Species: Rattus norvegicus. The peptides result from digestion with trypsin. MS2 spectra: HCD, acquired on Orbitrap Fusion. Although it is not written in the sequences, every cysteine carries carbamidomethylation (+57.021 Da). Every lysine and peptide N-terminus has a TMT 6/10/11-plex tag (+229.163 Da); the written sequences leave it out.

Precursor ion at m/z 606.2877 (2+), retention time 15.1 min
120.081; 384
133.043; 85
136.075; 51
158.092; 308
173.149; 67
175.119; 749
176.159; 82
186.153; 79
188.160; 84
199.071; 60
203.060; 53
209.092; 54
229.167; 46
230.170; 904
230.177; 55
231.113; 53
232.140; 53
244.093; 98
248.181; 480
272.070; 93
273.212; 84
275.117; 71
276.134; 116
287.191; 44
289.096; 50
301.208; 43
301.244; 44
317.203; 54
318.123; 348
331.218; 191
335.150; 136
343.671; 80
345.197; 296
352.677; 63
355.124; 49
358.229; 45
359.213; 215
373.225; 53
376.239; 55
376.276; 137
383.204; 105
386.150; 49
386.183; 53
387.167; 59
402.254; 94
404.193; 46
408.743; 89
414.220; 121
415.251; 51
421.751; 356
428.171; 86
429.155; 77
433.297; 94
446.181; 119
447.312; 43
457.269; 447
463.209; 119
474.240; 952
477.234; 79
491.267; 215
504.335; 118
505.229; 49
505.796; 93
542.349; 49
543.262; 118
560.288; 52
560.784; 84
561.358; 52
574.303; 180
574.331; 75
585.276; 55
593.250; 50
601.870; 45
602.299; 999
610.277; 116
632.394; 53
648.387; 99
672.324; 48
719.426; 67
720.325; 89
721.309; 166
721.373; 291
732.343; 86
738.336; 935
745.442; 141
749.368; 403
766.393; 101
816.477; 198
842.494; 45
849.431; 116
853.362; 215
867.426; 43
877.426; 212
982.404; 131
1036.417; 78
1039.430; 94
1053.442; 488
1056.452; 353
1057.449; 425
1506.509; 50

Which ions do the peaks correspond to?
y1 +R	175.119
y2 +C	335.150
y3 +Q	463.209
y4 +F	610.277
y5 +Q	738.336
y6 +D	853.362
b1 +E	359.213
b2 +D	474.240
b3 +Q	602.299
b4 +F	749.368
b5 +Q	877.426
y1-NH3	158.092
y2-NH3	318.123
y3-NH3	446.181
y4-NH3	593.250
y5-NH3	721.309
b3-NH3	585.276
b4-NH3	732.343
a1	331.218
a3	574.303
a4	721.373
a5	849.431
internal DQ	244.093
internal QF	276.134
internal QC	289.096
internal QFQ	404.193
imm F	120.081
imm C(cam)	133.043
cleaved tag	230.170

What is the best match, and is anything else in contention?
{"EDQFQCR": "secure"}

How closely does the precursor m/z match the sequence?
Error in ppm: +0.4 (calculated m/z 606.2875).

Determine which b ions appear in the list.
b1, b2, b3, b4 and b5.

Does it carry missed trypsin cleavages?
There are none.